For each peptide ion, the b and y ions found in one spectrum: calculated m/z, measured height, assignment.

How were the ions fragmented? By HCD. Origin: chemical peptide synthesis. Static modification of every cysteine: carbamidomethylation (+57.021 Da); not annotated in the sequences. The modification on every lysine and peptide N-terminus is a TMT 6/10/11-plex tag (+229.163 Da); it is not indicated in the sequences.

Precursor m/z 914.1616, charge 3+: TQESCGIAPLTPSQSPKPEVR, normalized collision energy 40
175.119: 0.13 = y1, 202.119: 0.01 = y3^2+, 274.187: 0.25 = y2, 331.218: 0.15 = b1,
459.276: 0.17 = b2, 477.800: 0.02 = y6^2+, 500.283: 0.13 = y4, 521.316: 0.01 = y7^2+,
585.346: 0.01 = y8^2+, 588.319: 0.26 = b3, 628.862: 0.02 = y9^2+, 675.351: 0.17 = b4,
677.388: 0.12 = y10^2+, 727.912: 0.05 = y11^2+, 832.980: 0.02 = y13^2+, 835.382: 0.23 = b5,
857.541: 0.01 = y5, 868.499: 0.02 = y14^2+, 892.403: 1.00 = b6, 954.593: 0.16 = y6,
1005.487: 0.45 = b7, 1041.625: 0.11 = y7, 1076.524: 0.37 = b8, 1169.684: 0.04 = y8,
1256.716: 0.10 = y9, 1286.661: 0.03 = b10, 1353.769: 0.48 = y10, 1454.816: 0.08 = y11,
1567.901: 0.04 = y12, 1664.953: 0.12 = y13, 1735.990: 0.03 = y14

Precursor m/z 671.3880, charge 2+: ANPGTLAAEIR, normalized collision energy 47
175.119: 1.00 = y1, 288.203: 0.95 = y2, 301.207: 0.70 = b1, 415.250: 0.66 = b2,
417.246: 0.05 = y3, 488.283: 0.07 = y4, 512.303: 0.04 = b3, 559.320: 0.09 = y5,
569.324: 0.19 = b4, 670.372: 0.37 = b5, 672.404: 0.07 = y6, 773.452: 0.04 = y7,
783.456: 0.13 = b6, 830.473: 0.05 = y8, 854.493: 0.09 = b7, 925.530: 0.05 = b8,
927.526: 0.16 = y9, 1041.569: 0.03 = y10, 1054.573: 0.02 = b9

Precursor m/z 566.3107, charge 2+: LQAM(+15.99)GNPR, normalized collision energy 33
175.119: 0.27 = y1, 272.172: 0.57 = y2, 343.254: 1.00 = b1, 443.236: 0.44 = y4,
471.313: 0.56 = b2, 542.350: 0.38 = b3, 661.309: 0.22 = y6, 689.385: 0.21 = b4,
789.367: 0.46 = y7, 860.450: 0.73 = b6

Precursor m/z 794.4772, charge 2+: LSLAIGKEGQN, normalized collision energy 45
343.254: 0.75 = b1, 430.286: 1.00 = b2, 543.370: 0.58 = b3, 614.407: 0.68 = b4,
635.910: 0.02 = b8^2+, 664.421: 0.01 = b9^2+, 727.492: 0.12 = b5, 784.513: 0.07 = b6,
804.441: 0.03 = y5, 861.463: 0.13 = y6, 974.547: 0.04 = y7, 1045.584: 0.03 = y8,
1158.668: 0.01 = y9

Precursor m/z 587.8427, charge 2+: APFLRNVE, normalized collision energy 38
148.060: 0.07 = y1, 247.129: 0.07 = y2, 301.207: 0.78 = b1, 407.760: 0.37 = b5^2+,
437.743: 0.04 = y7^2+, 464.782: 0.37 = b6^2+, 517.273: 0.04 = y4, 545.328: 0.52 = b3,
658.413: 0.26 = b4, 777.425: 0.07 = y6, 874.478: 1.00 = y7

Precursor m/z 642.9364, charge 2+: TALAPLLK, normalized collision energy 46
331.218: 0.50 = b1, 376.276: 0.48 = y1, 402.255: 1.00 = b2, 489.360: 0.30 = y2,
515.339: 0.77 = b3, 586.376: 0.44 = b4, 602.444: 0.08 = y3, 683.429: 0.04 = b5,
699.497: 0.43 = y4, 770.534: 0.10 = y5, 796.513: 0.05 = b6, 883.618: 0.02 = y6,
954.655: 0.02 = y7

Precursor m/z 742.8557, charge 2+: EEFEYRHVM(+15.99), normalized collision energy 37
166.053: 0.09 = y1, 265.122: 0.06 = y2, 359.213: 0.27 = b1, 402.181: 0.07 = y3,
488.255: 0.40 = b2, 542.269: 0.70 = b6^2+, 610.799: 0.36 = b7^2+, 635.324: 0.26 = b3,
660.333: 0.35 = b8^2+, 721.345: 0.09 = y5, 764.366: 1.00 = b4, 927.430: 0.36 = b5,
997.456: 0.04 = y7, 1083.531: 0.11 = b6, 1126.499: 0.05 = y8, 1220.590: 0.06 = b7

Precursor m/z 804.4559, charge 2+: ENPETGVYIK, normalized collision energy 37
359.213: 0.98 = b1, 376.276: 0.97 = y1, 473.256: 1.00 = b2, 489.360: 0.48 = y2,
570.308: 0.13 = b3, 652.423: 0.70 = y3, 699.351: 0.36 = b4, 751.492: 0.11 = y4,
800.399: 0.19 = b5, 808.513: 0.31 = y5, 857.420: 0.45 = b6, 909.561: 0.28 = y6,
956.489: 0.44 = b7, 1038.603: 0.06 = y7, 1119.552: 0.28 = b8, 1135.656: 0.34 = y8,
1232.636: 0.12 = b9, 1249.699: 0.09 = y9

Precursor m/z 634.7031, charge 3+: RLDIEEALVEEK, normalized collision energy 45
193.639: 0.08 = b1^2+, 250.181: 0.01 = b2^2+, 307.695: 1.00 = b3^2+, 364.237: 0.05 = b4^2+,
376.276: 0.59 = y1, 386.271: 0.09 = b1, 428.758: 0.44 = b5^2+, 493.279: 0.80 = b6^2+,
499.355: 0.03 = b2, 505.318: 0.38 = y2, 528.798: 0.35 = b7^2+, 585.340: 0.06 = b8^2+,
614.382: 0.31 = b3, 634.361: 0.55 = y3, 634.874: 0.01 = b9^2+, 727.466: 0.05 = b4,
733.429: 0.27 = y4, 846.513: 0.05 = y5, 856.509: 0.19 = b5, 917.551: 0.03 = y6,
985.552: 0.43 = b6, 1046.593: 0.01 = y7, 1056.589: 0.22 = b7, 1169.673: 0.06 = b8

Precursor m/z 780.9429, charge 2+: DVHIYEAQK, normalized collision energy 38
345.197: 0.86 = b1, 376.276: 0.36 = y1, 444.266: 0.54 = b2, 504.334: 0.25 = y2,
575.371: 0.47 = y3, 581.324: 1.00 = b3, 694.409: 0.38 = b4, 704.414: 0.28 = y4,
857.472: 0.14 = b5, 867.477: 0.69 = y5, 980.561: 0.31 = y6, 986.514: 0.22 = b6,
1057.552: 0.08 = b7, 1117.620: 0.14 = y7, 1185.610: 0.05 = b8, 1216.689: 0.06 = y8